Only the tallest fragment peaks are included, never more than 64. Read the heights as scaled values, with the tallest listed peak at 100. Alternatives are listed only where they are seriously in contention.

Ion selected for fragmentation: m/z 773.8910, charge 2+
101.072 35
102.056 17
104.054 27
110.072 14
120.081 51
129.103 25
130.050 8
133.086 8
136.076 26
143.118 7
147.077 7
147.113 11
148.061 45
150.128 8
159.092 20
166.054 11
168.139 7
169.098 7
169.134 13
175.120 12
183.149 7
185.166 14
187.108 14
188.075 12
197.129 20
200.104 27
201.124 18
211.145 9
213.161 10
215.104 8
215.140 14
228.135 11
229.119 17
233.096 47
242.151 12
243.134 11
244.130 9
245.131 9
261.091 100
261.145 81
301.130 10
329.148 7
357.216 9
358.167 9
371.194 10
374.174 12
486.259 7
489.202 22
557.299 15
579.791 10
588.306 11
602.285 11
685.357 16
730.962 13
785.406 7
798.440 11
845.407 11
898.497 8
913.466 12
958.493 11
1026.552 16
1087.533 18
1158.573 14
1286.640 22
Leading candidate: MEIDLKDLEAQIE
Chance of being right: 99%
Modified residues: none | Chemical formula: C66H111N15O25S | Calculated monoisotopic mass: 1545.7596 Da | Error: +5.1 ppm | Explained intensity: 56% | Backbone bonds with an ion: 10 of 12 | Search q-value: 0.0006 | Protein match: Myosin-10 (MYH10, P35580) | Location: 1622-1634 | Taxon: Homo sapiens | Neutral mass: 1545.767 Da
Ions assigned:
| m/z | ion |
|---|---|
| 101.072 | imm(Q) |
| 102.056 | imm(E) |
| 104.054 | imm(M) |
| 130.050 | y1-H2O |
| 148.061 | y1 |
| 200.104 | AQ internal |
| 201.124 | ID-CO internal |
| 229.119 | ID internal |
| 233.096 | a2 |
| 242.151 | QI internal |
| 243.134 | y2-H2O |
| 244.130 | KD internal |
| 261.091 | b2 |
| 261.145 | y2 |
| 329.148 | EAQ internal |
| 357.216 | DLK internal |
| 371.194 | y3-H2O |
| 374.174 | b3 |
| 486.259 | KDLE internal |
| 489.202 | b4 |
| 579.791 | b10++ |
| 602.285 | b5 |
| 845.407 | b7 |
| 958.493 | b8 |
| 1087.533 | b9 |
| 1158.573 | b10 |
| 1286.640 | b11 |

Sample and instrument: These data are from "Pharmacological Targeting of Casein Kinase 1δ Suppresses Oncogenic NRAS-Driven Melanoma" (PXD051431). Biological source: Homo sapiens. Sample conditions: strain: SK-MEL-103; material: cells; treatment: bait: FLAG-S-NRAS Q61R; extract: tandem affinity purification (anti-FLAG then S-protein). The digest was prepared with trypsin. Which instrument and fragmentation? Q Exactive and HCD.